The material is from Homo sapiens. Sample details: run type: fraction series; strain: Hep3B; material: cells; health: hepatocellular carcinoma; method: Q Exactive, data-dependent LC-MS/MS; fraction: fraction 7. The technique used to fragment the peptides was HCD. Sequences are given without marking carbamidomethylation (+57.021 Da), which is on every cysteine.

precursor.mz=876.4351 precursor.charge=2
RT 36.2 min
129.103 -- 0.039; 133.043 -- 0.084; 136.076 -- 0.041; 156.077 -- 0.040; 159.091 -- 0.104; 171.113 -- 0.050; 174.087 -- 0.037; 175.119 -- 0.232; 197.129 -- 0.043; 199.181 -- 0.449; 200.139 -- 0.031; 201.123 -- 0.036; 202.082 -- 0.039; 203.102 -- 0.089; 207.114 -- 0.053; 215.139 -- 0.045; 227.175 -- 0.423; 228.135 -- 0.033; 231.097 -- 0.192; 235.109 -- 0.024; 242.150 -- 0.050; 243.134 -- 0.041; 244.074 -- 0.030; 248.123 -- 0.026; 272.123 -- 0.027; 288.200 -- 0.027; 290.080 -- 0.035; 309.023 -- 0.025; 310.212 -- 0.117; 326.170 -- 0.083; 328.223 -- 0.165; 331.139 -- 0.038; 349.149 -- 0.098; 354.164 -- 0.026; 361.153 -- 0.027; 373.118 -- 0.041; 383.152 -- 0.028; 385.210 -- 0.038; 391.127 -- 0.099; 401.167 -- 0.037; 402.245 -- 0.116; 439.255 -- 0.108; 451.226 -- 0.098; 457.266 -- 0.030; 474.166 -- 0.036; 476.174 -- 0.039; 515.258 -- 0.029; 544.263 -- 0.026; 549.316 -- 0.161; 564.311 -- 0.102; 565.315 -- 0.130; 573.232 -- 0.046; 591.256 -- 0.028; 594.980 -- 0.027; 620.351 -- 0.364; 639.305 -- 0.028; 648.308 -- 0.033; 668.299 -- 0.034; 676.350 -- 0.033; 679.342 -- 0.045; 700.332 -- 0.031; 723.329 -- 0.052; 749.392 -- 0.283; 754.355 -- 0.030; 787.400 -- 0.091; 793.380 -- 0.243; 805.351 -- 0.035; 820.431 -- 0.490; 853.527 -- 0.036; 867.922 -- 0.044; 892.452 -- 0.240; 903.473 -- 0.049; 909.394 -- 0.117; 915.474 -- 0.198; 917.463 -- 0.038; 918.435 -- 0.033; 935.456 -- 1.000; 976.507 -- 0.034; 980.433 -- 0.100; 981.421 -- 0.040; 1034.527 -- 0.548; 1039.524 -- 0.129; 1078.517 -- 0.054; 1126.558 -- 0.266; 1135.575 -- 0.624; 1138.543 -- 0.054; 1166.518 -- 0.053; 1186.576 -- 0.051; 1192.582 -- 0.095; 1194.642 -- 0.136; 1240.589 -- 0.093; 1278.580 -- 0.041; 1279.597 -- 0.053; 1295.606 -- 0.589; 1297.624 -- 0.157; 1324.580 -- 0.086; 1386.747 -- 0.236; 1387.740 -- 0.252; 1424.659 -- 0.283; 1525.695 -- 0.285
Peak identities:
175.12  y1
288.20  y2
402.25  y3
549.32  y4
620.35  y5
749.39  y6
820.43  y7
935.46  y8
1034.53  y9
1135.58  y10
1295.61  y11
648.31  y11++
1424.66  y12
1525.70  y13
227.18  b2
328.22  b3
457.27  b4
918.44  y8-NH3
1278.58  y11-NH3
639.31  y11-H2O++
310.21  b3-H2O
439.26  b4-H2O
700.33  b6-H2O
199.18  a2
867.92  precursor-NH3++
197.13  internal LT-H2O
200.14  internal NL-CO
201.12  internal TV
203.10  internal TE-CO
215.14  internal LT
228.14  internal NL
231.10  internal TE
272.12  internal AEA
290.08  internal EC
361.15  internal CTV
373.12  internal TEC-H2O
391.13  internal TEC
133.04  C(cam) immonium
Match: LLTECTVDAEAFNLR, probability 99%
PTMs: only the fixed ones
Chemical formula: C75H122N20O26S
Precursor error: -0.2 ppm
Bond coverage: 13 of 14
Protein's organism: Homo sapiens
Neutral mass: 1750.856 Da